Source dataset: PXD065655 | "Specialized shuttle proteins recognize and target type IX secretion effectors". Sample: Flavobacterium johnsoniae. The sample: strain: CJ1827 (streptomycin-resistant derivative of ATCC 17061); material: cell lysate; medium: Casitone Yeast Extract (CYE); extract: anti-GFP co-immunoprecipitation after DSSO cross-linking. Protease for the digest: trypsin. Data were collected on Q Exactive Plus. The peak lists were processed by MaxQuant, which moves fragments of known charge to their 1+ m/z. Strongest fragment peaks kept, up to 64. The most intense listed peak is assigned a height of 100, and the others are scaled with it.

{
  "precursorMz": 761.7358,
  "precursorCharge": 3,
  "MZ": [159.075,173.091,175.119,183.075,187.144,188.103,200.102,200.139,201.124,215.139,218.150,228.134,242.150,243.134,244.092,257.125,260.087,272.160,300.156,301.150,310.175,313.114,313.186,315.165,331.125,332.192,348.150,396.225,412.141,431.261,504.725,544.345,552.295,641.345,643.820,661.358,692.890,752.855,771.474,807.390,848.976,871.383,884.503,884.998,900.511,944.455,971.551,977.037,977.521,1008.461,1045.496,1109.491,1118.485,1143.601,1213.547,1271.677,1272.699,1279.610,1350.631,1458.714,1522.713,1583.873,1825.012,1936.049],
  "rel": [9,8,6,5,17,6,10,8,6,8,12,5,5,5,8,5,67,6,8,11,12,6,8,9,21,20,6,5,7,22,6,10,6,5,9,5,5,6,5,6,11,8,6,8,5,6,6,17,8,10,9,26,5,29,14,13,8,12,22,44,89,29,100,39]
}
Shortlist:
1. SGDAQGALAQLKD[Carbamidomethyl]AENLIVNAK	fairly high, 90%
Theoretical neutral mass: 2282.1866 Da
Explained intensity: 54%
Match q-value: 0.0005
Protein match: Tetratricopeptide repeat-containing protein (SAMN05444388_105333, A0A1M5PDG3)
Protein's organism: Flavobacterium johnsoniae
Order not fixed by the main ion series: S1-D3, A9-Q10, L11-K12, N16-L17, A21-K22
Fragment matches:
m/z 218.150: y2
m/z 332.192: y3
m/z 431.261: y4
m/z 544.345: y5
m/z 771.474: y7
m/z 900.511: y8
m/z 971.551: y9
m/z 1143.601: y10
m/z 692.890: y12++
m/z 1583.873: y14
m/z 848.976: y15++
m/z 884.503: y16++
m/z 1825.012: y17
m/z 977.037: y18++
m/z 260.087: b3
m/z 331.125: b4
m/z 200.139: y2-H2O
m/z 201.124: y2-NH3
m/z 315.165: y3-NH3
m/z 1936.049: y18-NH3
m/z 313.114: b4-H2O
m/z 200.102: internal-AQ
m/z 228.134: internal-NL
m/z 242.150: internal-QL
m/z 244.092: internal-D[Carbamidomethyl]A
m/z 257.125: internal-AQG
m/z 301.150: internal-KD[Carbamidomethyl]
m/z 313.186: internal-LAQ
m/z 884.998: y16++ isotope